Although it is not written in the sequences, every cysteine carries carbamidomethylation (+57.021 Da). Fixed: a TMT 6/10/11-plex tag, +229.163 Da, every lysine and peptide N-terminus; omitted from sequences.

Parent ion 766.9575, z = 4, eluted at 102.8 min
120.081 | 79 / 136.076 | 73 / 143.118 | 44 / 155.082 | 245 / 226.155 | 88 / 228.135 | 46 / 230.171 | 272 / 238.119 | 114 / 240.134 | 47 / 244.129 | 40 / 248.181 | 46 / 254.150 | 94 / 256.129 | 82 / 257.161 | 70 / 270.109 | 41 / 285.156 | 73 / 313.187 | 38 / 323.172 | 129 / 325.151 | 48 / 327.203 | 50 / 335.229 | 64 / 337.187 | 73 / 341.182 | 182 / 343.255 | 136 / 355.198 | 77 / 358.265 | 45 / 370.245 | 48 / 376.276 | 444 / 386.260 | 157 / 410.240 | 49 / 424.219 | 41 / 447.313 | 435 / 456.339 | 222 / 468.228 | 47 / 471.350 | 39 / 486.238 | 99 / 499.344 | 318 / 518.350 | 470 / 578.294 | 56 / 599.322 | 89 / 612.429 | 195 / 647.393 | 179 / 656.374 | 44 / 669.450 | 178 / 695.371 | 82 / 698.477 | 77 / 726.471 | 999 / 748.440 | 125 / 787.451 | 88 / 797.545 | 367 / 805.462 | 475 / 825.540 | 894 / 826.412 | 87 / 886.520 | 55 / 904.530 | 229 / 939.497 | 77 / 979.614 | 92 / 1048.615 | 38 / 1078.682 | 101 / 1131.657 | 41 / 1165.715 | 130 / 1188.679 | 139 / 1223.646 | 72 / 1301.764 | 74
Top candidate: GVLLGGVPGVSPGTVMILGGGIVGTEAAK (0.99)
Elemental formula: C132[13C]8H240N32[15N]2O39S
Calculated mass: 3063.7772 Da
Error: +7.7 ppm
Share of listed intensity explained: 81%
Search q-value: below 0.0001
Measured neutral mass: 3063.801 Da
Order not fixed by the main ion series: G1-V2, P8-G9, P12-I17, G20-I22
Labelled peaks: 155.08 PG internal, 228.14 LGG internal, 230.17 whole tag, 238.12 PGT-H2O internal, 244.13 GVS internal, 254.15 GVP internal, 256.13 PGT internal, 285.16 LGGG internal, 327.20 LGGV internal, 341.18 PGVS internal, 355.20 PGTV internal, 358.27 a(2)+, 376.28 y(1)+, 386.26 b(2)+, 447.31 y(2)+, 471.35 a(3)+, 486.24 PGTVM internal, 499.34 b(3)+, 518.35 y(3)+, 599.32 PGTVMI internal, 612.43 b(4)+, 647.39 y(4)+, 669.45 b(5)+, 698.48 a(6)+, 726.47 b(6)+, 748.44 y(5)+, 787.45 y(6)-H2O+, 797.55 a(7)+, 805.46 y(6)+, 825.54 b(7)+, 886.52 y(7)-H2O+, 904.53 y(7)+, 979.61 b(9)+, 1078.68 b(10)+, 1131.66 y(10)+, 1165.72 b(11)+, 1188.68 y(11)+, 1301.76 y(12)+

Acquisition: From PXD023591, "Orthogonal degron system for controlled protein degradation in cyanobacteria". The sample under study is from Synechococcus elongatus PCC 7942 = FACHB-805. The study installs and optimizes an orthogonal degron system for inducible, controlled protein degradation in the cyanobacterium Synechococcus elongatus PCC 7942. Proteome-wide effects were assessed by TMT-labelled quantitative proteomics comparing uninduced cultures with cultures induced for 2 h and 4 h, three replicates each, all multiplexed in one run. The sample: strain: PCC 7942; method: TMT labelling, nanoLC-MS/MS Q Exactive HF-X, HCD DDA; mixed conditions: uninduced, 2 h induced, 4 h induced degron system (3 replicates each). Cleaved with trypsin.